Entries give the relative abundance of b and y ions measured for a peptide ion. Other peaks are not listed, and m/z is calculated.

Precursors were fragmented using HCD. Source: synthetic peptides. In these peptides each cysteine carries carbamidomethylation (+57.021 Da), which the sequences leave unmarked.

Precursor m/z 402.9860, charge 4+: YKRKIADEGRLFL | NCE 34
132.102		19.47 [y1]
279.170		3.13 [y2]
288.684		2.89 [b4^2]
292.166		1.19 [b2]
345.227		17.41 [b5^2]
380.745		11.21 [b6^2]
406.563		100.00 [b10^3]
438.259		12.61 [b7^2]
444.258		9.21 [b11^3]
448.267		1.59 [b3]
493.281		3.57 [b12^3]
502.780		2.42 [b8^2]
517.287		0.65 [y9^2]
531.291		4.66 [b9^2]
548.355		0.78 [y4]
576.362		5.70 [b4]
605.377		3.07 [y5]
609.341		24.74 [b10^2]
665.883		3.34 [b11^2]
689.446		1.69 [b5]
760.483		1.26 [b6]
875.510		2.44 [b7]
1004.552		0.55 [b8]

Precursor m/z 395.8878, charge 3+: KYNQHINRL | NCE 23
132.102		7.04 [y1]
136.074		3.79 [immonium Y]
326.698		12.94 [y5^2]
336.167		7.13 [b5^2]
402.246		22.86 [y3]
447.749		28.49 [y7^2]
515.330		34.91 [y4]
529.281		100.00 [y8^2]
534.267		6.09 [b4]
652.389		10.38 [y5]
671.326		6.14 [b5]
780.448		6.88 [y6]

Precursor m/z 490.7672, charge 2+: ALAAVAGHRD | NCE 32
134.045		1.80 [y1]
185.128		61.91 [b2]
256.166		62.50 [b3]
278.135		6.02 [y5^2]
290.146		3.58 [y2]
327.203		34.11 [b4]
327.670		16.20 [y6^2]
363.188		13.17 [y7^2]
398.707		29.83 [y8^2]
424.248		0.67 [b9^2]
426.271		5.77 [b5]
427.205		6.21 [y3]
455.249		7.39 [y9^2]
484.226		47.14 [y4]
497.308		1.00 [b6]
555.263		100.00 [y5]
654.332		58.06 [y6]
725.369		49.00 [y7]
796.406		75.24 [y8]
909.490		0.72 [y9]